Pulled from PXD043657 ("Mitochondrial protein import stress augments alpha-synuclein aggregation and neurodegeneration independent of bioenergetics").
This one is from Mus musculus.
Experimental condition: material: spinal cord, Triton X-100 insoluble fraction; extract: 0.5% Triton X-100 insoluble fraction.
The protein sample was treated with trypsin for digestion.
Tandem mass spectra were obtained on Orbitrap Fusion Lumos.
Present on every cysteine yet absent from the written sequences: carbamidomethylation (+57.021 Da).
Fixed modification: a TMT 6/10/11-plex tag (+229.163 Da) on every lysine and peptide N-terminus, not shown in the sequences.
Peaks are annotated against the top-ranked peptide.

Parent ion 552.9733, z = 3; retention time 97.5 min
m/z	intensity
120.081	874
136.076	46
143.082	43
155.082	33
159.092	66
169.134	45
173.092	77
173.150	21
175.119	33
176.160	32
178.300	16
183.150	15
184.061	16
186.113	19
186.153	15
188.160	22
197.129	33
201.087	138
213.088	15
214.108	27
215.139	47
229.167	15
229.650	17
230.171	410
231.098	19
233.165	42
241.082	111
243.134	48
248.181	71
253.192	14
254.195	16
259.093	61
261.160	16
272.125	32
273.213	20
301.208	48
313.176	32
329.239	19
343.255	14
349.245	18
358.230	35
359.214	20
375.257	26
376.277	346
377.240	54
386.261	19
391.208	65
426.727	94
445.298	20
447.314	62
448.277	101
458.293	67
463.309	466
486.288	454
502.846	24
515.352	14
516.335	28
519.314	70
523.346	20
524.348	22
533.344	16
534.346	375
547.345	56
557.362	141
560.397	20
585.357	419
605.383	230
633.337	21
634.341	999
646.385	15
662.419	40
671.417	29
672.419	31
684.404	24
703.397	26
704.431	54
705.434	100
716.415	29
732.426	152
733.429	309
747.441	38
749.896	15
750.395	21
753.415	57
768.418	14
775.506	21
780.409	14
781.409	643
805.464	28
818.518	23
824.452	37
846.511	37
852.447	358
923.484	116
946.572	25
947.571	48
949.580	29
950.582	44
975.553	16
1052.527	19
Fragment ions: 376.277 [y1 +K], 463.309 [y2 +S], 534.346 [y3 +A], 605.383 [y4 +A], 805.464 [y6 +AE], 377.240 [b1 +F], 448.277 [b2 +A], 519.314 [b3 +A], 634.341 [b4 +D], 781.409 [b5 +F], 852.447 [b6 +A], 923.484 [b7 +A], 1052.527 [b8 +E], 445.298 [y2-H2O], 516.335 [y3-H2O], 716.415 [y5-H2O], 349.245 [a1], 753.415 [a5], 824.452 [a6], 143.082 [internal AA], 173.092 [internal AE-CO], 201.087 [internal AE], 272.125 [internal AAE], 120.081 [imm. F], 230.171 [tag ion]
Potential peptides: {"FAADFAAEAASK": "99%"}
Chemical formula: C70[13C]8H119N15[15N]2O22
Backbone bonds with an ion: 11 of 11
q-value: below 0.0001
Protein: Ubiquitin-associated and SH3 domain-containing protein B (Ubash3b, Q8BGG7)
Protein positions: 177-188
Precursor neutral mass: 1655.898 Da
Residues the ladder does not order: none